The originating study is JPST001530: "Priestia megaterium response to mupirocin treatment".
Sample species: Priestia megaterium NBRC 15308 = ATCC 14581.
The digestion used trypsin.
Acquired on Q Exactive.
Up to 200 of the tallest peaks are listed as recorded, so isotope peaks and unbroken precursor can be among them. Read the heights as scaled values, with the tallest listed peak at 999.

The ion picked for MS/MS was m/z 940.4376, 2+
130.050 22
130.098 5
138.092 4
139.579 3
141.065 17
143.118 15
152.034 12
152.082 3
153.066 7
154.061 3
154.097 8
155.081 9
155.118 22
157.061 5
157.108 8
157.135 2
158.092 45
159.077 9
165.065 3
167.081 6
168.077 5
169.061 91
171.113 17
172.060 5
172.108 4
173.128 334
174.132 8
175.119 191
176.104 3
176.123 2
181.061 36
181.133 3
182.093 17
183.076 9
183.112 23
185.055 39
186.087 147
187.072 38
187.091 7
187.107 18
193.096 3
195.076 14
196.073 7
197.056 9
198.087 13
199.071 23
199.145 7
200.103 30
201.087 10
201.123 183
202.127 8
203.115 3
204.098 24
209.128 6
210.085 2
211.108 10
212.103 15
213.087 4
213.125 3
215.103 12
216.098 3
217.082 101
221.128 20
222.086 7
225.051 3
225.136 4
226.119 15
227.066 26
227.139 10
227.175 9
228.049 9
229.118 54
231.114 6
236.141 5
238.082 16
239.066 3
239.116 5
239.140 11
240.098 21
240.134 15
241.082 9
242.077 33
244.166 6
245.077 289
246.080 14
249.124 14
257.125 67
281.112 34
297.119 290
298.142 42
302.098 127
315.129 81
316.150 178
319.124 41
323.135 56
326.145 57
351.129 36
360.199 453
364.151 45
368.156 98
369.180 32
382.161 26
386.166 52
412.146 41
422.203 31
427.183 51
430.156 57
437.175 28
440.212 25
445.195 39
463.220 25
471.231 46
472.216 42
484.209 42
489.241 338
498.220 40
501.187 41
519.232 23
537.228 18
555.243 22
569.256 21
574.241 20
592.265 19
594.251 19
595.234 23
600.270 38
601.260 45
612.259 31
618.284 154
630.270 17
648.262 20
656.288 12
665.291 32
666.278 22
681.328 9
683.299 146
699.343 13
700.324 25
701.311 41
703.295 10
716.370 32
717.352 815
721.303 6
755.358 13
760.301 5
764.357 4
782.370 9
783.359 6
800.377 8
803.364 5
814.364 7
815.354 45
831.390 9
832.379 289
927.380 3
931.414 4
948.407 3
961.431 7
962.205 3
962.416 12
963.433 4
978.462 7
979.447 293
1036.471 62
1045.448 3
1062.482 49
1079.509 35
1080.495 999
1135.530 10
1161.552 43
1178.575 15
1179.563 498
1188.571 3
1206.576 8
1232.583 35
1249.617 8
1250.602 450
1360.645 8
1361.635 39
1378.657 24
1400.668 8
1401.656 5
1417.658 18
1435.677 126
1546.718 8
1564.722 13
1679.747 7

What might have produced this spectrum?
SLDEGQAVTFDVEEGQR 0.99

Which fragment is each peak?
175.119 y1 +R | 360.199 y3 +GQ | 489.241 y4 +E | 618.284 y5 +E | 717.352 y6 +V | 832.379 y7 +D | 979.447 y8 +F | 1080.495 y9 +T | 1179.563 y10 +V | 1250.602 y11 +A | 1378.657 y12 +Q | 1435.677 y13 +G | 1564.722 y14 +E | 1679.747 y15 +D | 201.123 b2 +SL | 316.150 b3 +D | 445.195 b4 +E | 630.270 b6 +GQ | 701.311 b7 +A | 800.377 b8 +V | 157.108 y1-H2O | 158.092 y1-NH3 | 471.231 y4-H2O | 472.216 y4-NH3 | 600.270 y5-H2O | 601.260 y5-NH3 | 699.343 y6-H2O | 700.324 y6-NH3 | 814.364 y7-H2O | 815.354 y7-NH3 | 961.431 y8-H2O | 962.416 y8-NH3 | 1062.482 y9-H2O | 1161.552 y10-H2O | 1232.583 y11-H2O | 1360.645 y12-H2O | 1361.635 y12-NH3 | 1417.658 y13-H2O | 1546.718 y14-H2O | 183.112 b2-H2O | 298.142 b3-H2O | 427.183 b4-H2O | 612.259 b6-H2O | 683.299 b7-H2O | 782.370 b8-H2O | 173.128 a2 | 143.118 int. AV-CO | 159.077 int. EG-CO | 169.061 int. EG-H2O | 171.113 int. AV | 172.108 int. QA-CO | 186.087 int. GQ | 187.072 int. EG | 187.107 int. DV-CO | 200.103 int. QA | 215.103 int. DV | 217.082 int. DE-CO | 221.128 int. TF-CO | 227.066 int. DE-H2O | 229.118 int. LD | 231.114 int. TF-H2O | 245.077 int. DE | 249.124 int. TF | 257.125 int. GQA | 297.119 int. EGQ-H2O | 302.098 int. DEG | 315.129 int. EGQ | 364.151 int. TFD | 386.166 int. EGQA | 430.156 int. DEGQ | 463.220 int. VTFD | 174.132 a2 M+1 | 176.123 y1 M+1 | 187.091 int. GQ M+1 | 202.127 b2 M+1 | 246.080 int. DE M+1